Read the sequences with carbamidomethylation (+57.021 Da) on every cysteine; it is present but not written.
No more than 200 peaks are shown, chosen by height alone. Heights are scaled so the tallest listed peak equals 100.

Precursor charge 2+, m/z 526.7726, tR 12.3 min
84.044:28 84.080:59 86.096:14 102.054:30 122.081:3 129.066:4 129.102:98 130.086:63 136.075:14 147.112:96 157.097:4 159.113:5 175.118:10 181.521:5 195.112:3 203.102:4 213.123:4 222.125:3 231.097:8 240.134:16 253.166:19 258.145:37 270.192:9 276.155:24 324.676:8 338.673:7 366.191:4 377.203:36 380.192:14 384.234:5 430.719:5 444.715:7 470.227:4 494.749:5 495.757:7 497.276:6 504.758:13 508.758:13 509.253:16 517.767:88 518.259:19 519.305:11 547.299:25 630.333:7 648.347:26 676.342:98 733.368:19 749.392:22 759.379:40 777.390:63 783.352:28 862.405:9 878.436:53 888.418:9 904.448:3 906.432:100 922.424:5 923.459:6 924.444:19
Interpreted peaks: [(147.112, "y1 +K"), (276.155, "y2 +E"), (377.203, "y3 +T"), (783.352, "y7"), (470.227, "y8^2+ +R"), (270.192, "b2 +IR"), (384.234, "b4 +GG"), (547.299, "b5 +Y"), (676.342, "b6 +E"), (338.673, "b6^2+"), (777.390, "b7 +T"), (906.432, "b8 +E"), (129.102, "y1-H2O"), (130.086, "y1-NH3"), (258.145, "y2-H2O"), (922.424, "y8-NH3"), (253.166, "b2-NH3"), (759.379, "b7-H2O"), (380.192, "b7-H2O^2+"), (888.418, "b8-H2O"), (444.715, "b8-H2O^2+"), (519.305, "a5"), (648.347, "a6"), (749.392, "a7"), (878.436, "a8"), (517.767, "precursor-H2O^2+"), (518.259, "precursor-NH3^2+"), (203.102, "ET-CO internal"), (231.097, "ET internal"), (84.044, "Imm-E-H2O"), (84.080, "Imm-K-NH3"), (86.096, "Imm-L/I"), (102.054, "Imm-E"), (136.075, "Imm-Y")]
Shortlist: {"IRGGYETEK": "99%"}
Mods: none
Molecular formula: C45H73N13O16
Theoretical neutral mass: 1051.5298 Da
Precursor error: +0.8 ppm
Share of listed intensity explained: 86%
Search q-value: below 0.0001
Protein: DUF220 domain-containing protein (KIW84_043673, A0A9D4XIY8)
Location: 286-294
Species: Pisum sativum
Measured neutral mass: 1051.531 Da
Order not shown by the fragments: none

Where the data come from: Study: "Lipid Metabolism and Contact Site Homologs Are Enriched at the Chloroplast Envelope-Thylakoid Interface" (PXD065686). The analysed material came from Lathyrus oleraceus. The sample: material: chloroplast membrane fraction; extract: sucrose gradient membrane fraction, in-gel tryptic digest. The protease here was trypsin. Instrument | Orbitrap Eclipse.